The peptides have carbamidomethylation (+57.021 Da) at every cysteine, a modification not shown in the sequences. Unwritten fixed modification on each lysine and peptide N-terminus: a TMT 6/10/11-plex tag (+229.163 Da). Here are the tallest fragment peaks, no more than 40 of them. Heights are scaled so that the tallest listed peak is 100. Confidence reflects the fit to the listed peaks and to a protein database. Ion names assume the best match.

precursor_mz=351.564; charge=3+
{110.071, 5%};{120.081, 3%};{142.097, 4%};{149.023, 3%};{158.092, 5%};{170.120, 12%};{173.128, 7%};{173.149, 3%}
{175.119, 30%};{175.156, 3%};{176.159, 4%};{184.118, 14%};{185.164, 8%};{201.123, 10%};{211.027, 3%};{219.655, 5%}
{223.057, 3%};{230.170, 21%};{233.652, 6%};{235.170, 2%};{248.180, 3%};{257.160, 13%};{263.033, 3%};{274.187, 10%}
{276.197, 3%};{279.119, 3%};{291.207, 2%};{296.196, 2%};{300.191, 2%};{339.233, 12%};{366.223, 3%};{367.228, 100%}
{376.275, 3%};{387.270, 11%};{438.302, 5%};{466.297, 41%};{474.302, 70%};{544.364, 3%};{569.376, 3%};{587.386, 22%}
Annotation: 175.119 is y1+; 274.187 is y2+; 387.270 is y3+; 474.302 is y4+; 587.386 is y5+; 367.228 is b1+; 184.118 is b1++; 466.297 is b2+; 233.652 is b2++; 158.092 is y1-NH3+; 257.160 is y2-NH3+; 569.376 is y5-H2O+; 339.233 is a1+; 438.302 is a2+; 173.128 is int LS-CO; 201.123 is int LS; 300.191 is int VLS; 110.071 is immonium H; 230.170 is intact tag
Top candidate: HVLSIVR
Probability correct: 99%
Modified residues: only the fixed ones
Elemental formula: C45[13C]4H86N13[15N]O11
Calculated mass: 1051.6705 Da
Intensity explained: 83%
Backbone bonds with an ion: 6 of 6
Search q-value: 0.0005
Measured neutral mass: 1051.670 Da
Order not shown by the fragments: none

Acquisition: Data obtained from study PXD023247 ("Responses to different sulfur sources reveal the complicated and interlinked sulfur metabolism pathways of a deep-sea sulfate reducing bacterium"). The material is from Oceanidesulfovibrio marinus. Experimental condition: run type: fraction series; strain: CS1; material: cells. Peptides were generated by digestion with trypsin. Peptides were fragmented with HCD and the spectra were recorded on Q Exactive Plus.